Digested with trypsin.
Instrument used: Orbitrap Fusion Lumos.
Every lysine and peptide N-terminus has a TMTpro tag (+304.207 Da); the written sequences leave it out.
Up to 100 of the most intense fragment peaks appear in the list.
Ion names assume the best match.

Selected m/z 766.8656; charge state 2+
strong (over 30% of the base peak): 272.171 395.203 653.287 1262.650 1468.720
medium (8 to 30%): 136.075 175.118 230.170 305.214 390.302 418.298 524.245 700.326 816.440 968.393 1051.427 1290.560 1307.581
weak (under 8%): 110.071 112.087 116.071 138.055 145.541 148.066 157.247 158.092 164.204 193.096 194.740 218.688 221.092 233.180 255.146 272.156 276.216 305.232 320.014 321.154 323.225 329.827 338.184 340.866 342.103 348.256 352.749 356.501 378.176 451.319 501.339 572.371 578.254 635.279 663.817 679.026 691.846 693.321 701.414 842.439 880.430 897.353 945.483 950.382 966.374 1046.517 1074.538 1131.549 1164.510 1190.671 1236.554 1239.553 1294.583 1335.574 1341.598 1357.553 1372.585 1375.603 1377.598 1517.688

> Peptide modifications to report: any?
Yes, this peptide has oxidation on M2.

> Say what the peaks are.
175.118  y1+
338.184  y2+
395.203  y3+
524.245  y4+
653.287  y5+
897.353  y7+
968.393  y8+
418.298  b1+
880.430  b5+
158.092  y1-NH3+
321.154  y2-NH3+
378.176  y3-NH3+
635.279  y5-H2O+
950.382  y8-H2O+
1051.427  y9-CH4SO+
572.371  b3-CH4SO+
701.414  b4-CH4SO+
816.440  b5-CH4SO+
945.483  b6-CH4SO+
1131.549  b8-CH4SO+
390.302  a1+
112.087  imm. R-NH3
136.075  imm. Y
305.214  tag ion

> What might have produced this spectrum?
LM[Oxidation]AEDEEGYR (confidence 99%)

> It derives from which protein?
SWI/SNF-related matrix-associated actin-dependent regulator of chromatin subfamily A member 2 (Smarca2, Q6DIC0), residues 511 to 520 (other genes whose proteins hold it: 1).

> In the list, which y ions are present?
y1, y2, y3, y4, y5, y7 and y8.

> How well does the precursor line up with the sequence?
m/z (calc) = 766.8647; error = +1.1 ppm.